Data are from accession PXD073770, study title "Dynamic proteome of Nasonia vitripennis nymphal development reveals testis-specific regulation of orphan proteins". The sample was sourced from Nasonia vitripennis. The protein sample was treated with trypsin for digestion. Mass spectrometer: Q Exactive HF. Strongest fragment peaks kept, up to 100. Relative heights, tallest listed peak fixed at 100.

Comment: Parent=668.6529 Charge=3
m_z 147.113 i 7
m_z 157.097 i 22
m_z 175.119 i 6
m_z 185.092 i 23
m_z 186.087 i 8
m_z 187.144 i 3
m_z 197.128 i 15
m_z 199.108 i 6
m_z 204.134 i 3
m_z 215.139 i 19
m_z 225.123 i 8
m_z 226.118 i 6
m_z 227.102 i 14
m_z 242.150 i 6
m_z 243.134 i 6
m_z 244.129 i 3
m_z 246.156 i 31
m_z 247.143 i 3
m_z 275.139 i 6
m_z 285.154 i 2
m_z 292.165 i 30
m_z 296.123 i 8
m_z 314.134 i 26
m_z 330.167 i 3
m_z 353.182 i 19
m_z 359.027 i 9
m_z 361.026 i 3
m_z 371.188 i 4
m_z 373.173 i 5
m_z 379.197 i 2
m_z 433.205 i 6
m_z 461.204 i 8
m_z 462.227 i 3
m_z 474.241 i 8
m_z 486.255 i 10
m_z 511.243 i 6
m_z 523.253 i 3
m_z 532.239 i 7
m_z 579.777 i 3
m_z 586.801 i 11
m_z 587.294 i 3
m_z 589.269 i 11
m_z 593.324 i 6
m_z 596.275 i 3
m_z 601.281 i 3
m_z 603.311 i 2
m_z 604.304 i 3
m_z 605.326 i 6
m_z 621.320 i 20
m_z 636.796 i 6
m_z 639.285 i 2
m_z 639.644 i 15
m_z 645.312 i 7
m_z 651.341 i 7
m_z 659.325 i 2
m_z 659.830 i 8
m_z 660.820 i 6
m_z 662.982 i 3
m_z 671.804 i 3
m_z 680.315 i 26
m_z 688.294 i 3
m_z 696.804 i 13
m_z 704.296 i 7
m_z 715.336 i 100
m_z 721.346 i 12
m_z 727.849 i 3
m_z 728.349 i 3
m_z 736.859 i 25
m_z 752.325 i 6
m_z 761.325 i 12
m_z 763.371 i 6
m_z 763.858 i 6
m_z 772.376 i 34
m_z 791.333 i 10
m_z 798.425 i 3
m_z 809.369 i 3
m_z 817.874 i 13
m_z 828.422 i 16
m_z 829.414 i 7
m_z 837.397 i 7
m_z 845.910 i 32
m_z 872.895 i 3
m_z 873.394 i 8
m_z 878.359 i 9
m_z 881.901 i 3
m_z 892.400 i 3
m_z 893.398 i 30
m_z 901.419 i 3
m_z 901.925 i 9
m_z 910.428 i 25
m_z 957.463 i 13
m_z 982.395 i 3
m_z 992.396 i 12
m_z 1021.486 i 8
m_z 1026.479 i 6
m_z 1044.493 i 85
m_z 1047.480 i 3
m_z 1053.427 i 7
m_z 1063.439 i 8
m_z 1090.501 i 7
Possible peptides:
- SPEFAISNHKGDTGTGGSGGK | confident, 99%
Modified residues: none | Calculated monoisotopic mass: 2002.9344 Da | Error: +1.2 ppm | Bonds covered: 14 of 20 | Order not shown by the fragments: G11-D12, T13-T15, G16-G19
Explained peaks:
147.11 y1 +K
204.13 y2 +G
462.23 y6
721.35 y9 +TGT
893.40 y11 +GD
1021.49 y12 +K
511.24 y12^2
579.78 y13^2 +H
636.80 y14^2 +N
680.32 y15^2 +S
736.86 y16^2 +I
772.38 y17^2 +A
845.91 y18^2 +F
910.43 y19^2 +E
639.64 y20^3 +P
185.09 b2 +SP
314.13 b3 +E
461.20 b4 +F
532.24 b5 +A
244.13 y3-NH3
671.80 y15-NH3^2
727.85 y16-H2O^2
728.35 y16-NH3^2
763.37 y17-H2O^2
763.86 y17-NH3^2
837.40 y18-NH3^2
901.42 y19-H2O^2
901.93 y19-NH3^2
296.12 b3-H2O
892.40 b19-NH3^2
157.10 a2
433.21 a4
662.98 p-NH3^3